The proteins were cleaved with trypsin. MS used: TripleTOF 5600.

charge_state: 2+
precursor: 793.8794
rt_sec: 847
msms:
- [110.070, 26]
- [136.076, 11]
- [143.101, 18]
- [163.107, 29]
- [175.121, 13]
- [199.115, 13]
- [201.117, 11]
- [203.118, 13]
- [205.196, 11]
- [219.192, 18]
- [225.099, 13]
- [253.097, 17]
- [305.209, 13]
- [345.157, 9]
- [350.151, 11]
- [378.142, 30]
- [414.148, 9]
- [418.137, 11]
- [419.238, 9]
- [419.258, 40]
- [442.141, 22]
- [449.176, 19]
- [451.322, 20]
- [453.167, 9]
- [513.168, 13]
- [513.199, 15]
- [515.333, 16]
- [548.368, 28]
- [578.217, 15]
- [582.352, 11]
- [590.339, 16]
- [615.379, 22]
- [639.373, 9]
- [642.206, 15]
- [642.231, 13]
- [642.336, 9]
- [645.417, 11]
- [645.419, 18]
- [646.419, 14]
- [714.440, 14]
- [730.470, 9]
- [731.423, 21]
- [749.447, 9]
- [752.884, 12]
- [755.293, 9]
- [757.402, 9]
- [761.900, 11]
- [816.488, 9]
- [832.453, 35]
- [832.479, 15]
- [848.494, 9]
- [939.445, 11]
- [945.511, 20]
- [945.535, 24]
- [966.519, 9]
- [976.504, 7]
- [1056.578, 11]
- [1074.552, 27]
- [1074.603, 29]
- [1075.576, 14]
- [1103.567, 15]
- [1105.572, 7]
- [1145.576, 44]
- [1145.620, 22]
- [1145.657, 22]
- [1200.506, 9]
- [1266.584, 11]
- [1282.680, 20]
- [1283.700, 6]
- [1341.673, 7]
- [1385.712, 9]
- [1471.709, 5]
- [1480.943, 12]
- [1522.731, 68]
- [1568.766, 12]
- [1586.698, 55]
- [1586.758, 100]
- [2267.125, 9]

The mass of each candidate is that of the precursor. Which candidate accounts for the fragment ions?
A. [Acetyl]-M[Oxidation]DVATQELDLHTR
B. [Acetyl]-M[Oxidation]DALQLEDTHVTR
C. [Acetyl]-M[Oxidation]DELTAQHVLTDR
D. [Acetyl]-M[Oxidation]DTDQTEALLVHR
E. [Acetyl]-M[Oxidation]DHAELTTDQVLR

Answer: E ([Acetyl]-M[Oxidation]DHAELTTDQVLR). How many b and y ions does each candidate match? 2 for A, 2 for B, 2 for C, 3 for D and 11 for E.

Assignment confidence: 0.99
Fragment ions: 110.07 (imm(H)), 175.12 (y1), 378.14 (b3-CH4SO), 414.15 (a3), 442.14 (b3), 449.18 (b4-CH4SO), 513.17 (b4), 515.33 (y4), 642.23 (b5), 755.29 (b6), 832.45 (y7), 945.54 (y8), 1056.58 (y9-H2O), 1145.62 (y10), 1200.51 (b10), 1282.68 (y11), 1586.76 (prec)